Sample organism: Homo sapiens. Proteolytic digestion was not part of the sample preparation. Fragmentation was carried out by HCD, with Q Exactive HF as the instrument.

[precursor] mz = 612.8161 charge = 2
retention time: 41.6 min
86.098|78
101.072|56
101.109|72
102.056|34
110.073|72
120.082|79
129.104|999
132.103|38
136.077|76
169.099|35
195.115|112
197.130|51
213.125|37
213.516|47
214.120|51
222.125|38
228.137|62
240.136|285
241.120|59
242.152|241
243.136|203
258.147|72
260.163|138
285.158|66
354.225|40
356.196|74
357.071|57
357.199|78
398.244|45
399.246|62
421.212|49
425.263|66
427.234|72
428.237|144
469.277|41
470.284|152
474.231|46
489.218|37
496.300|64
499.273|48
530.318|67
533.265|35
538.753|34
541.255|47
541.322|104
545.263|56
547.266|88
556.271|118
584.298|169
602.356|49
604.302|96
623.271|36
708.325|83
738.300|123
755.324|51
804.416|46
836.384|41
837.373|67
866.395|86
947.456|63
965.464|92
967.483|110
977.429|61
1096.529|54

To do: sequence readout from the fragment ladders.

The 2+ precursor at m/z 612.8161 corresponds to a neutral mass of 1223.618 Da.

y-ion ladder, read starting at the C-terminus, from H2O plus a proton (19.018):
y1 132.103: +113.085 = L/I
y2 260.163: +128.060 = Q
y? 602.356: +342.193 = possibly R + W (order not shown)
y? 804.416: +202.060 = possibly A + M, or C + V, or D + S (order not shown)
y? 967.483: +163.067 = Y
y? 1096.529: +129.046 = E
From the last y ion up to MH+: 128.10 = K

We read the b series from the N-terminus, starting from a proton (1.007):
b2 258.147: +257.140 = possibly E + K, or R + T (order not shown)
b3 421.212: +163.065 = Y
b5 623.271: +202.059 = possibly A + M, or C + V, or D + S (order not shown)
b6 738.300: +115.029 = D
b7 866.395: +128.095 = K
b8 965.464: +99.069 = V
Difference between MH+ less water and the last b ion: 241.15 = possibly L/I + Q (order not shown)

These singly charged ions give only part of the sequence: KEY<gap 202.059>DKVQL. Any L could be I.

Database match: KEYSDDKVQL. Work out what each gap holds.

The gap of 202.059 is SD, calculated 202.059.
Whole peptide: calculated 1223.603 Da, measured 1223.618.

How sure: 99%
Interpreted peaks: immonium L/I (86.098), immonium Q (101.072), a1 (101.109), immonium E (102.056), y1 (132.103), immonium Y (136.077), b2-H2O (240.136), b2-NH3 (241.120), y2-H2O (242.152), y2-NH3 (243.136), b2 (258.147), y2 (260.163), b3 (421.212), b8-H2O++ (474.231), b9-NH3++ (538.753), b9++ (547.266), y5 (602.356), prec-NH3++ (604.302), b5 (623.271), b6 (738.300), y7 (804.416), b7 (866.395), b8-H2O (947.456), b8 (965.464), y8 (967.483), y9 (1096.529)